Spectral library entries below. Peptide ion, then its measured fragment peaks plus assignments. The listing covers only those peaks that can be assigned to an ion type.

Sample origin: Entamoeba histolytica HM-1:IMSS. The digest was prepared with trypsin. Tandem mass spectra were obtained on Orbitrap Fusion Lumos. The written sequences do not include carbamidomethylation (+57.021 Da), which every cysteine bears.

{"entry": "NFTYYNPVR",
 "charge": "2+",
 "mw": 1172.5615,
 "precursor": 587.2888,
 "ms2": [[136.0756,38,"immonium Y"],[169.1334,5,"PV-CO internal"],[175.1189,18,"y(1)+"],[197.1285,10,"PV internal"],[234.1238,69,"a(2)+"],[237.1234,8,"TY-CO internal"],[245.0925,11,"b(2)-NH3+"],[262.1186,23,"b(2)+"],[265.1184,8,"TY internal"],[274.1876,7,"y(2)+"],[345.1556,12,"b(3)-H2O+"],[354.2133,11,"y(3)-NH3+"],[363.1661,7,"b(3)+"],[371.2400,15,"y(3)+"],[468.2567,5,"y(4)-NH3+"],[485.2831,16,"y(4)+"],[648.3461,49,"y(5)+"],[811.4086,60,"y(6)+"],[894.4451,4,"y(7)-H2O+"],[912.4559,100,"y(7)+"]]}
Estimated probability: 99%

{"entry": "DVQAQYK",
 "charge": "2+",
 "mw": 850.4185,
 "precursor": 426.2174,
 "ms2": [[101.0708,19,"immonium Q"],[129.1022,24,"y(1)-H2O+"],[130.0861,8,"y(1)-NH3+"],[136.0757,6,"immonium Y"],[147.1128,18,"y(1)+"],[187.1077,100,"a(2)+"],[200.1031,9,"QA internal"],[215.1026,12,"b(2)+"],[310.1761,10,"y(2)+"],[328.1619,6,"QAQ internal"],[343.1612,3,"b(3)+"],[420.2256,3,"y(3)-H2O+"],[421.2071,6,"y(3)-NH3+"],[438.2356,4,"y(3)+"],[509.2709,16,"y(4)+"],[620.3032,19,"y(5)-NH3+"],[637.3299,22,"y(5)+"]]}
Estimated probability: 99%

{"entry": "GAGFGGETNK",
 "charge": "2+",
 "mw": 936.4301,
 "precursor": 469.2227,
 "ms2": [[101.0708,57,"a(2)+"],[102.0549,10,"immonium E"],[120.0805,65,"immonium F"],[129.0657,39,"b(2)+"],[129.1023,34,"y(1)-H2O+"],[130.0863,8,"y(1)-NH3+"],[147.1129,12,"y(1)+"],[186.0870,13,"b(3)+"],[244.0931,10,"GGE internal"],[244.1296,5,"y(2)-NH3+"],[261.1551,13,"y(2)+"],[362.2047,11,"y(3)+"],[376.6817,6,"y(7)++"],[491.2490,5,"y(4)+"],[548.2682,13,"y(5)+"],[605.2883,100,"y(6)+"],[752.3586,12,"y(7)+"],[809.3734,37,"y(8)+"]]}
Estimated probability: 99%

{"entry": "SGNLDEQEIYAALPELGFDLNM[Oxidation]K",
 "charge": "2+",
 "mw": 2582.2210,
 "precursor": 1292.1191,
 "ms2": [[259.1039,21,"b(3)+"],[294.1490,8,"y(2)+"],[457.2770,10,"y(4)-CH4SO+"],[487.2156,10,"b(5)+"],[502.1793,7,"DEQE internal"],[521.2753,11,"y(4)+"],[598.2436,8,"b(6)-H2O+"],[599.2324,9,"b(6)-NH3+"],[616.2571,15,"b(6)+"],[636.3045,13,"y(5)+"],[659.3031,10,"PELGFD internal"],[744.3104,10,"b(7)+"],[776.3921,8,"y(7)-CH4SO+"],[840.3937,21,"y(7)+"],[855.3471,11,"b(8)-H2O+"],[856.3355,16,"b(8)-NH3+"],[873.3550,33,"b(8)+"],[889.4836,11,"y(8)-CH4SO+"],[953.4755,10,"y(8)+"],[969.4159,13,"b(9)-NH3+"],[986.4446,20,"b(9)+"],[1115.5708,66,"y(10)-CH4SO+"],[1149.5118,14,"b(10)+"],[1161.5579,9,"y(10)-H2O+"],[1162.5660,12,"y(10)-H2O+ isotope"],[1179.5734,100,"y(10)+"],[1228.6614,29,"y(11)-CH4SO+"],[1299.6971,16,"y(12)-CH4SO+"],[1363.6903,10,"y(12)+"],[1434.7168,14,"y(13)+"],[1597.8022,38,"y(14)+"]]}
Estimated probability: 99%

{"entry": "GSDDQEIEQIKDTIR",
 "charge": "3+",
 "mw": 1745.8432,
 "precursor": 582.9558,
 "ms2": [[175.1189,57,"y(1)+"],[185.0556,35,"SD-H2O internal"],[197.1284,17,"TI-H2O internal"],[203.0663,38,"SD internal"],[215.1389,46,"TI internal"],[231.0613,30,"DD internal"],[240.0981,21,"QE-H2O internal"],[242.0771,61,"b(3)-H2O+"],[243.1340,20,"EI internal"],[244.0930,35,"DQ internal"],[258.1085,37,"QE internal"],[260.0877,17,"b(3)+"],[359.1205,18,"DDQ internal"],[371.1918,24,"QEI internal"],[373.1358,28,"DQE internal"],[375.1143,20,"b(4)+"],[389.2508,53,"y(3)+"],[428.2567,23,"y(7)-H2O++"],[428.7491,29,"y(7)-NH3++"],[488.1624,26,"DDQE internal"],[492.7774,50,"y(8)-H2O++"],[501.7828,62,"y(8)++"],[504.2777,72,"y(4)+"],[558.3242,84,"y(9)++"],[613.8408,47,"y(10)-H2O++"],[622.8453,75,"y(10)++"],[632.3724,100,"y(5)+"],[677.8685,25,"y(11)-H2O++"],[678.3629,96,"y(11)-NH3++"],[686.8748,24,"y(11)++"],[744.3851,35,"y(12)++"],[744.8895,36,"y(12)++ isotope"],[745.4582,60,"y(6)+"],[801.9013,28,"y(13)++"],[802.4015,34,"y(13)++ isotope"],[873.5152,60,"y(7)+"],[1002.5567,96,"y(8)+"],[1115.6416,38,"y(9)+"]]}
Estimated probability: 99%